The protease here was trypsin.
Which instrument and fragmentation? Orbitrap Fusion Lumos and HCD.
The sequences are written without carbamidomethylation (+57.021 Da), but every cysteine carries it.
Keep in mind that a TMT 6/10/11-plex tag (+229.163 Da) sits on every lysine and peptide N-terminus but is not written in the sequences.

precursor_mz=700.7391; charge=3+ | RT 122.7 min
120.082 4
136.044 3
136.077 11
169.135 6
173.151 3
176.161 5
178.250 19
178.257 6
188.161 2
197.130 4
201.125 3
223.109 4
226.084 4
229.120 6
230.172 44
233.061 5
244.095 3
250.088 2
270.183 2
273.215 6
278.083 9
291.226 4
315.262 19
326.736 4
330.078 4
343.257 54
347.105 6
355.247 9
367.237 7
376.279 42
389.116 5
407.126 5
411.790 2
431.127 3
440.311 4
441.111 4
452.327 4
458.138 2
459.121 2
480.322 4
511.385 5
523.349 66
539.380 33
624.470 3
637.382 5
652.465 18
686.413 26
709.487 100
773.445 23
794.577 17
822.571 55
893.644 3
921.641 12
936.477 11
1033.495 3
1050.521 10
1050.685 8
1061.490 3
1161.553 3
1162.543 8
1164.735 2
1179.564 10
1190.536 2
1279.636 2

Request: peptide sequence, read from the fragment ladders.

The precursor is at m/z 700.7391, its charge is 3+, and its neutral mass is 2099.195 Da.

Series: y; read from: C-terminus; start: water plus a proton (19.018):
y1 376.279: +357.261 = K(+229.16)
y2 523.349: +147.070 = F
y3 686.413: +163.064 = Y
y4 773.445: +87.032 = S
y5 936.477: +163.032 = M(+31.99)
y6 1050.521: +114.044 = N
y7 1179.564: +129.043 = E
MH+ exceeds the last y ion by 920.64, corresponding to a gap (residues unknown)

The b series goes from the N-terminus, and its starting value is a proton (1.007):
b1 343.257: +342.250 = L/I with the terminal +229.16
b2 440.311: +97.054 = P
b3 539.380: +99.069 = V
b4 652.465: +113.085 = L/I
b5 709.487: +57.022 = G
b6 822.571: +113.084 = L/I
b7 921.641: +99.070 = V
b8 1050.685: +129.044 = E
b9 1164.735: +114.050 = N

The matching sequence is IPVLGLVENM[Dioxidation]SYFK, which has a calculated mass of 2099.174 Da. Caveat: nothing in these steps tells L from I.

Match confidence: probable, 90%
Peak labels: 120.082 (Imm-F), 136.077 (Imm-Y), 169.135 (int. PV-CO), 197.130 (int. PV), 201.125 (int. VE-CO), 226.084 (int. EN-H2O), 229.120 (int. VE), 230.172 (intact tag), 244.095 (int. EN), 250.088 (int. NM[Dioxidation]-CO), 270.183 (int. VLG), 278.083 (int. NM[Dioxidation]), 315.262 (a1), 343.257 (b1), 367.237 (int. PVLG), 376.279 (y1), 389.116 (int. ENM[Dioxidation]-H2O), 407.126 (int. ENM[Dioxidation]), 440.311 (b2), 480.322 (int. PVLGL), 511.385 (a3), 523.349 (y2), 539.380 (b3), 624.470 (a4), 652.465 (b4), 686.413 (y3), 709.487 (b5), 773.445 (y4), 794.577 (a6), 822.571 (b6), 893.644 (a7), 921.641 (b7), 936.477 (y5), 1033.495 (y6-NH3), 1050.521 (y6), 1050.685 (b8), 1161.553 (y7-H2O), 1162.543 (y7-NH3), 1164.735 (b9), 1179.564 (y7)